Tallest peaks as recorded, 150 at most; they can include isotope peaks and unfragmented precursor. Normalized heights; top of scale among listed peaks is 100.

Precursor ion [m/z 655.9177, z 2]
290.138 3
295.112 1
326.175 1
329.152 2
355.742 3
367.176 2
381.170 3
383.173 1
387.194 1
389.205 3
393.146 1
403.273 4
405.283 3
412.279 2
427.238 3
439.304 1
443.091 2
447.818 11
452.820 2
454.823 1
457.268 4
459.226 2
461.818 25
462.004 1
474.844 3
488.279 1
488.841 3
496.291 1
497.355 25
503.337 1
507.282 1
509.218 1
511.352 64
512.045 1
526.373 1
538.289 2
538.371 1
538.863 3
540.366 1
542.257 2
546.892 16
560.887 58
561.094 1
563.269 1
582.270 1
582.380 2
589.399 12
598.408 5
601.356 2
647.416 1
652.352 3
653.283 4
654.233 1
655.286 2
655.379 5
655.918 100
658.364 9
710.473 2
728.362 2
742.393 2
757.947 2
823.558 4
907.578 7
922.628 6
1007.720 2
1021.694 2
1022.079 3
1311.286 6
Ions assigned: y3 +VGD (290.138); y4 +V (389.205); y5 +V (488.279); y6 +L (601.356); b5 (582.380); b6 +K (710.473); b6^2 (355.742); b7 +L (823.558); b7^2 (412.279); b8 +V (922.628); b8^2 (461.818); b9 +V (1021.694); b9^2 (511.352); b10^2 +V (560.887); b11^2 +G (589.399); b7-H2O^2 (403.273); b8-H2O^2 (452.820); precursor^2 (655.918)
Suggested sequence: [+42.0106]-AAIRKKLVVVGD
Reliability: fairly high
Not ruled out: AAIRKK[+42.0106]LVVVGD (very low)
These differ only in where the modification sits.
Elemental formula: C59H107N17O16
Precursor error: +9.7 ppm
Backbone bonds with an ion: 7 of 11
From protein: Rho-related GTP-binding protein RhoB (Cadr_000017851, A0A5N4D6M0)
Location: 2-13
Measured neutral mass: 1309.821 Da

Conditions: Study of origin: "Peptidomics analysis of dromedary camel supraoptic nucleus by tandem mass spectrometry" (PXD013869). The sample material stems from Camelus dromedarius. Experimental condition: run type: fraction series; material: supraoptic nucleus; setting: summer; extract: aqueous 2,5-dihydroxybenzoic acid extract, C18 HPLC fraction. Enzyme field: none; sample not digested. The instrument in this experiment was impact HD.